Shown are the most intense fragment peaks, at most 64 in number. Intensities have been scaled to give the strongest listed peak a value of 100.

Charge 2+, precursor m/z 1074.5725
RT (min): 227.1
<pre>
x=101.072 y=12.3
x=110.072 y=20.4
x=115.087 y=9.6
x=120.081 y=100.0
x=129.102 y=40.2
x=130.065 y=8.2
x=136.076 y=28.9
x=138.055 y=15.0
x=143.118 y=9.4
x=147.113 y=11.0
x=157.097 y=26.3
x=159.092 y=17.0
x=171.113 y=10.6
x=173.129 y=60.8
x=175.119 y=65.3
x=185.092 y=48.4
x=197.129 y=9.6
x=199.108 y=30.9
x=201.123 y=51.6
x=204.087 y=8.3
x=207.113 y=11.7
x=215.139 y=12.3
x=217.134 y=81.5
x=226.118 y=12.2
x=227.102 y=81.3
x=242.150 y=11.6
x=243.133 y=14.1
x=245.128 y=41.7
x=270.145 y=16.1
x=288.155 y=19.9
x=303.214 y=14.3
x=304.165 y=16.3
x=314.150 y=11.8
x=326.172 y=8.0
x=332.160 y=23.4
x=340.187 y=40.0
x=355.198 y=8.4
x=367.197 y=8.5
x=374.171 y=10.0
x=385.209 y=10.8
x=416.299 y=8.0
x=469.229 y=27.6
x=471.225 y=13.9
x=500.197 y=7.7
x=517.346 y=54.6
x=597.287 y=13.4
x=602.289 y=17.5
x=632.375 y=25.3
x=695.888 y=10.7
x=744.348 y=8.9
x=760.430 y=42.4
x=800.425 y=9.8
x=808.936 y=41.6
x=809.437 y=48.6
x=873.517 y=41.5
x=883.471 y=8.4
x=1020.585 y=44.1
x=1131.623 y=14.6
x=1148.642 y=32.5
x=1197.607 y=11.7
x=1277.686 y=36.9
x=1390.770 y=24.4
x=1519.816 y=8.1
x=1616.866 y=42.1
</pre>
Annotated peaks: 120.08 -> imm(F), 217.13 -> internal-PF-CO, 227.10 -> internal-PE, 175.12 -> y1, 173.13 -> a2, 517.35 -> y4, 201.12 -> b2, 809.44 -> y13++ isotope, 185.09 -> internal-SP, 1020.59 -> y8, 760.43 -> y6, 1616.87 -> y13, 245.13 -> internal-PF, 808.94 -> y13++, 873.52 -> y7, 340.19 -> internal-PEL, 1277.69 -> y10, 1148.64 -> y9, 199.11 -> internal-PE-CO, 469.23 -> internal-PELE, 157.10 -> internal-SP-CO, 632.38 -> y5, 1390.77 -> y11, 332.16 -> internal-SPF, 288.16 -> b3, 270.15 -> b3-H2O, 1131.62 -> y9-NH3, 303.21 -> y2, 243.13 -> internal-EL, 471.23 -> internal-PFPE, 597.29 -> internal-PELEQ, 101.07 -> imm(Q), 215.14 -> internal-TI, 314.15 -> internal-SPF-H2O, 242.15 -> internal-LQ, 385.21 -> b4, 695.89 -> y11++, 374.17 -> internal-FPE, 800.43 -> y13-NH3++, 197.13 -> internal-TI-H2O, 367.20 -> b4-H2O, 1519.82 -> y12, 416.30 -> y3
Rank 1: SISPFPELEQFLQDTIKR
Probability correct: 0.99
PTMs: none
Error: +1.9 ppm
Backbone bonds with an ion: 16 of 17
Protein: FAD synthase (FLAD1, Q8NFF5)
Protein positions: 438-455
Protein's organism: Homo sapiens
Measured neutral mass: 2147.130 Da
Order not shown by the fragments: S1-I2

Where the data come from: Species: Homo sapiens. Conditions of this sample: strain: ZR-75-1; material: cultured breast cancer cells; health: breast carcinoma cell line; method: label-free LC-MS/MS, Q Exactive. The protein sample was treated with trypsin for digestion. Fragmentation used: HCD.